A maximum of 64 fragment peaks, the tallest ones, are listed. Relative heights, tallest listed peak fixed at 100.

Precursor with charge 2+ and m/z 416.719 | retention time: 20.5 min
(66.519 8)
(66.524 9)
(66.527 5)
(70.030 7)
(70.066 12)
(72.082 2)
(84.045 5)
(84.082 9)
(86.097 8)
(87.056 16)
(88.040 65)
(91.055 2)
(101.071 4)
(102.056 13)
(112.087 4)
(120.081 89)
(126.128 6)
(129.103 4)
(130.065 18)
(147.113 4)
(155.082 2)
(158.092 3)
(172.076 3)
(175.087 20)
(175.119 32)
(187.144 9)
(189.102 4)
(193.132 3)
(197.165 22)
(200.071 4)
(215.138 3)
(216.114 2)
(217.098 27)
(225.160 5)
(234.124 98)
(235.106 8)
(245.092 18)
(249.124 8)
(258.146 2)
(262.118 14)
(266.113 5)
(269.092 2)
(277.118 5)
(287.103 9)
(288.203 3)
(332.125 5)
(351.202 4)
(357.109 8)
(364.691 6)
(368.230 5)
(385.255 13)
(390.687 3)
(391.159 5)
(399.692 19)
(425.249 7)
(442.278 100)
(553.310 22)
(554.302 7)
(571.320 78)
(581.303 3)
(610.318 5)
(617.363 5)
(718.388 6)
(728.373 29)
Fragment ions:
- imm P, 70.066
- imm E-H2O, 84.045
- imm L/I, 86.097
- a1, 87.056
- imm E, 102.056
- imm R-NH3, 112.087
- imm F, 120.081
- internal GP, 155.082
- y1-NH3, 158.092
- y1, 175.119
- a2, 234.124
- b2-NH3, 245.092
- internal FE-CO, 249.124
- b2, 262.118
- internal FE, 277.118
- y2, 288.203
- y3-NH3, 368.230
- y3, 385.255
- b3, 391.159
- y4-NH3, 425.249
- y4, 442.278
- y5-H2O, 553.310
- y5, 571.320
- y6, 718.388
Sequences that fit:
1. NFEGPLR - 0.99
Modifications: none; Theoretical neutral mass: 831.4239 Da; Source protein: Lipoprotein (MXAN_7089, Q1CWM1); Protein's organism: Myxococcus xanthus; Stretches of unproven order: none

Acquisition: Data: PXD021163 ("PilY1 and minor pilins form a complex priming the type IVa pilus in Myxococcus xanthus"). The material is from Myxococcus xanthus DK 1622. Recorded for this sample: strain: DK1622 derivative. The enzyme used for digestion was trypsin. Tandem mass spectra were obtained on Q Exactive.